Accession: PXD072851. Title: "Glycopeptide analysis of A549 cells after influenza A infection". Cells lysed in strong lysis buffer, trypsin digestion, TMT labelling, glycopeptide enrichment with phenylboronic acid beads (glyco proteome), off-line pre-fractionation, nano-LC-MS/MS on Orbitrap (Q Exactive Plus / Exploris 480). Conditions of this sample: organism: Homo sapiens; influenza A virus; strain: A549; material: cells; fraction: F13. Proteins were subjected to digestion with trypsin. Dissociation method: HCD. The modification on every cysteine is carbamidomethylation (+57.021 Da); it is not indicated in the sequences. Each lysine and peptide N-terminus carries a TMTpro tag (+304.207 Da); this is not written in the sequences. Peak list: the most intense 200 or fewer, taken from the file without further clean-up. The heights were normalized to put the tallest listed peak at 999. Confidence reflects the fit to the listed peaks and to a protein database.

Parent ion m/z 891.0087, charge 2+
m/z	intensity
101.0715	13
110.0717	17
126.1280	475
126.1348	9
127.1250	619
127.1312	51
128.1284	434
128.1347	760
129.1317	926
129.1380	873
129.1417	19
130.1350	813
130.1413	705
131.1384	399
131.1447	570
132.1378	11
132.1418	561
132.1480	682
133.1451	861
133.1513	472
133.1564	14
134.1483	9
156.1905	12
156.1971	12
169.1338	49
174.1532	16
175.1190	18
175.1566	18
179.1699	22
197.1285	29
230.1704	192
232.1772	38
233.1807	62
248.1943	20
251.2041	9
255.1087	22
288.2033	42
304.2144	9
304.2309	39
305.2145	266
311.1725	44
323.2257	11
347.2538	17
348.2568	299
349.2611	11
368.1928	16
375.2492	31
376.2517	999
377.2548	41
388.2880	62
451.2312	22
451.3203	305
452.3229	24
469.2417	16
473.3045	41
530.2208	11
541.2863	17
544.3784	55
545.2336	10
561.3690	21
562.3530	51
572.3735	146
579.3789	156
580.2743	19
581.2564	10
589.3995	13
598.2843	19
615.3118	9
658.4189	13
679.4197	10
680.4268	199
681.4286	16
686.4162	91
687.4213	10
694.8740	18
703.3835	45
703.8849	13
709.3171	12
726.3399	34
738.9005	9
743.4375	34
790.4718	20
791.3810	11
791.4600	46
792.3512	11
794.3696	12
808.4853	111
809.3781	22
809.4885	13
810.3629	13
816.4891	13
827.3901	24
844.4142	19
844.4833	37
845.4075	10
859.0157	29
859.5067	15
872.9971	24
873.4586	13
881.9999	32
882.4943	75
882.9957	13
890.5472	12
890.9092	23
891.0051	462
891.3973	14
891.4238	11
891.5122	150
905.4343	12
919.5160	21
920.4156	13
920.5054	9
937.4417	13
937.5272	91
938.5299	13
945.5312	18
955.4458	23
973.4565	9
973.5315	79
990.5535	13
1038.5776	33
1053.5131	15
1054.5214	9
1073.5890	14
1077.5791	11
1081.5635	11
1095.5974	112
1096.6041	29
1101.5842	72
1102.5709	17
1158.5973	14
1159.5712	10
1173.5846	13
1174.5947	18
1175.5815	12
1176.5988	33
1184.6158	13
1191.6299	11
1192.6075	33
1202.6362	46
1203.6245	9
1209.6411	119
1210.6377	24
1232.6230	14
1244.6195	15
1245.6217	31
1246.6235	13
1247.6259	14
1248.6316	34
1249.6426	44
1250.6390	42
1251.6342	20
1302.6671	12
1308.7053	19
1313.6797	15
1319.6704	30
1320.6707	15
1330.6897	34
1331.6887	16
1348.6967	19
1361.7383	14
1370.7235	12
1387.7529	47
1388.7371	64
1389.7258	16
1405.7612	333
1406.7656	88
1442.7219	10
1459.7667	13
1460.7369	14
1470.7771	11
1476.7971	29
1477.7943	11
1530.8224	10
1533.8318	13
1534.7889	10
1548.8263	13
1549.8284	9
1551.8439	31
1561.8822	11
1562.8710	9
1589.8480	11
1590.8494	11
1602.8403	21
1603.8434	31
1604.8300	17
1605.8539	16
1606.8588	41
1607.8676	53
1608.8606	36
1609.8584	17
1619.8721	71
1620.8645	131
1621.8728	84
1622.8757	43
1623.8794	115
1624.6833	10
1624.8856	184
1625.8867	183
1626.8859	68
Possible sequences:
1. APVNGTEQTQK: 0.99
Modified residues: only the fixed ones
Molecular formula: C64[13C]14H131N17[15N]4O25
Calculated monoisotopic mass: 1779.9976 Da
Cleavages seen: 10 of 10
Protein match: Tight junction protein 1 (TJP1, Q07157)
Residues: 1508-1518
Order not shown by the fragments: none
Peak annotations: 101.0715 imm. Q, 126.1280 tag reporter, 126.1348 tag reporter, 127.1250 tag reporter, 127.1312 tag reporter, 128.1284 tag reporter, 128.1347 tag reporter, 129.1317 tag reporter, 129.1380 tag reporter, 129.1417 tag reporter, 130.1350 tag reporter, 130.1413 tag reporter, 131.1384 tag reporter, 131.1447 tag reporter, 132.1378 tag reporter, 132.1418 tag reporter, 132.1480 tag reporter, 133.1451 tag reporter, 133.1513 tag reporter, 133.1564 tag reporter, 134.1483 tag reporter, 169.1338 int PV-CO, 197.1285 int PV, 305.2145 cleaved tag, 311.1725 int PVN, 348.2568 a1, 349.2611 a1 isotope, 368.1928 int PVNG, 376.2517 b1, 377.2548 b1 isotope, 451.3203 y1, 452.3229 y1 isotope, 469.2417 int PVNGT, 473.3045 b2, 544.3784 a3, 561.3690 y2-H2O, 562.3530 y2-NH3, 572.3735 b3, 579.3789 y2, 598.2843 int PVNGTE, 658.4189 a4, 680.4268 y3, 681.4286 y3 isotope, 686.4162 b4, 687.4213 b4 isotope, 694.8740 y10-NH3++, 703.3835 y10++, 703.8849 y10++ isotope, 743.4375 b5, 790.4718 y4-H2O, 791.4600 y4-NH3, 808.4853 y4, 809.4885 y4 isotope, 816.4891 a6, 844.4833 b6, 881.9999 p-H2O++, 882.4943 p-NH3++, 882.9957 p-NH3++ isotope, 891.0051 p++, 891.5122 p++ isotope, 919.5160 y5-H2O, 920.5054 y5-NH3, 937.5272 y5, 938.5299 y5 isotope, 945.5312 a7, 973.5315 b7, 1038.5776 y6, 1073.5890 a8, 1077.5791 y7-H2O, 1095.5974 y7, 1096.6041 y7 isotope, 1101.5842 b8, 1184.6158 b9-H2O, 1191.6299 y8-H2O, 1192.6075 y8-NH3, 1202.6362 b9, 1209.6411 y8, 1210.6377 y8 isotope, 1308.7053 y9, 1330.6897 b10, 1331.6887 b10 isotope, 1387.7529 y10-H2O, 1388.7371 y10-NH3, 1405.7612 y10, 1406.7656 y10 isotope